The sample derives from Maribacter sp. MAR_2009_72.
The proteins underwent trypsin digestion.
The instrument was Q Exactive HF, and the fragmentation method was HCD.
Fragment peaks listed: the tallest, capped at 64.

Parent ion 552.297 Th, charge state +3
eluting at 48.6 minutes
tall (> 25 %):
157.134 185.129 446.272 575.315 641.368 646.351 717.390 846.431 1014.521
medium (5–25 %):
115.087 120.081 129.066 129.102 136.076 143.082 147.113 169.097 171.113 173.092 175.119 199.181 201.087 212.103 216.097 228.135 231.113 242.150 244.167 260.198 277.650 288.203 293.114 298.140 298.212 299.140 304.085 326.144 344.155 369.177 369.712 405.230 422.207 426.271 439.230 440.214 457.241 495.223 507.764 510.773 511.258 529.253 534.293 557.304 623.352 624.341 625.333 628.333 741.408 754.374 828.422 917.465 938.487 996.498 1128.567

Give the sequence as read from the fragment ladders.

Precursor: m/z 552.297; charge: 3+; neutral mass: 1653.869 Da.

In the y series, reading runs from the C-terminus and begins at water plus a proton (19.018):
y1 175.119: +156.101 = R
y2 288.203: +113.084 = L/I
y4 446.272: +158.069 = a gap consistent with A + S, or G + T
y5 575.315: +129.043 = E
y6 646.351: +71.036 = A
y7 717.390: +71.039 = A
y8 846.431: +129.041 = E
y9 917.465: +71.034 = A
y10 1014.521: +97.056 = P
y11 1128.567: +114.046 = N
Remaining mass between the last y ion and MH+: 526.31 = unidentified residues

We read the b series from the N-terminus, starting from a proton (1.007):
b2 185.129: +184.122 = a gap consistent with A + L/I
b3 298.212: +113.083 = L/I
b(n) 426.271: +128.059 = a gap consistent with Q, or A + G
b(n) 641.368: +215.097 = a gap consistent with N + T, or Q + S
b(n) 938.487: +297.119 = unidentified residues

b 426.271 plus y 1128.567 differs from the neutral mass plus two protons by 101.05 = T

Putting the steps together: <gap 184.122>L<gap 128.059>TNPAEAAE<gap 158.069>LR. This is not a full sequence. I and L are not distinguished.

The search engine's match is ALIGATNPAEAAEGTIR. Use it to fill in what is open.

184.122 Da is AL, whose residues add up to 184.121.
128.059 Da is GA, whose residues add up to 128.059.
158.069 Da is GT, whose residues add up to 158.069.
Peptide mass: 1653.869 Da (calculated).

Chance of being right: 0.99
Explained peaks: 115.087: internal-AA-CO | 129.066: internal-GA | 143.082: internal-AA | 157.134: a2 | 169.097: internal-PA | 171.113: internal-IG | 173.092: internal-AT | 175.119: y1 | 185.129: b2 | 201.087: internal-AE | 212.103: internal-NP | 216.097: internal-TN | 242.150: internal-IGA | 288.203: y2 | 298.140: internal-PAE | 298.212: b3 | 344.155: internal-GATN | 369.177: internal-PAEA | 426.271: b5 | 440.214: internal-PAEAA | 446.272: y4 | 507.764: y10^2 | 557.304: y5-H2O | 575.315: y5 | 623.352: b7-H2O | 624.341: b7-NH3 | 641.368: b7 | 646.351: y6 | 717.390: y7 | 828.422: y8-H2O | 846.431: y8 | 917.465: y9 | 938.487: b10 | 1014.521: y10 | 1128.567: y11